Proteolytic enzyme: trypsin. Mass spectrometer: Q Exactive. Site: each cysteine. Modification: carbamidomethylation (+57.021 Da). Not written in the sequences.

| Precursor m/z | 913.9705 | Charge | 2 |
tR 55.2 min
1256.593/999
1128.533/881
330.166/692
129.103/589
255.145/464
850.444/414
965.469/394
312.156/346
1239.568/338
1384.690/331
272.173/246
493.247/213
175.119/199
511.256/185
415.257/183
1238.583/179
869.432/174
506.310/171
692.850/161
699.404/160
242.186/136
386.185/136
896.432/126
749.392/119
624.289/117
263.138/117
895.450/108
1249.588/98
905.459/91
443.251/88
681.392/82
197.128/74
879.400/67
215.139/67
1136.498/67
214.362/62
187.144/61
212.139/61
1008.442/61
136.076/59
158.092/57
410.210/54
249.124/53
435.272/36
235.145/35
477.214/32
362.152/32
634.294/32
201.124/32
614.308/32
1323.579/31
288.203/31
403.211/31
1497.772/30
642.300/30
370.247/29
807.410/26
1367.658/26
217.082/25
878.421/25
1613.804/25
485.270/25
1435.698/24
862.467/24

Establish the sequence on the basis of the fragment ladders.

The precursor at m/z 913.9705 with charge 2+ has a neutral mass of 1825.926 Da.

y ladder from the C-terminus, baseline water + proton = 19.018:
y1 175.119: +156.101 = R
y2 288.203: +113.084 = L/I
y3 435.272: +147.069 = F
y4 506.310: +71.038 = A
y6 749.392: +243.082 = maybe D + Q, or E + N, or G + W; order not shown
y7 850.444: +101.052 = T
y8 965.469: +115.025 = D
y9 1128.533: +163.064 = Y
y10 1256.593: +128.060 = Q
y11 1384.690: +128.097 = K
y12 1497.772: +113.082 = L/I
Subtracting the last y ion from MH+: 329.16 = unidentified residues

The b ions, taken from the N-terminus, build up from a proton (1.007):
b2 215.139: +214.132 = maybe L/I + T; order not shown
b3 330.166: +115.027 = D
b4 443.251: +113.085 = L/I
b6 699.404: +256.153 = maybe K + Q; order not shown
b7 862.467: +163.063 = Y

Sequence with mass gaps: [214.132]DLKQYDT[243.082]AFLR. Mass does not tell L from I, so L stands for either.

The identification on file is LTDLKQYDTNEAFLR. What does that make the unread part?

214.132: LT, 214.132 by calculation
243.082: NE, 243.086 by calculation
Peptide mass: 1825.921 Da (calculated).

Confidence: high, 99%
Identified fragments: 136.076 immonium Y, 158.092 y1-NH3, 175.119 y1, 187.144 a2, 197.128 b2-H2O, 215.139 b2, 217.082 TD internal, 242.186 LK internal, 288.203 y2, 312.156 b3-H2O, 330.166 b3, 370.247 LKQ internal, 415.257 a4, 435.272 y3, 443.251 b4, 485.270 DLKQ internal, 506.310 y4, 681.392 b6-H2O, 692.850 y11^2, 699.404 b6, 749.392 y6, 850.444 y7, 862.467 b7, 905.459 p-NH3^2, 965.469 y8, 1128.533 y9, 1238.583 y10-H2O, 1239.568 y10-NH3, 1256.593 y10, 1367.658 y11-NH3, 1384.690 y11, 1497.772 y12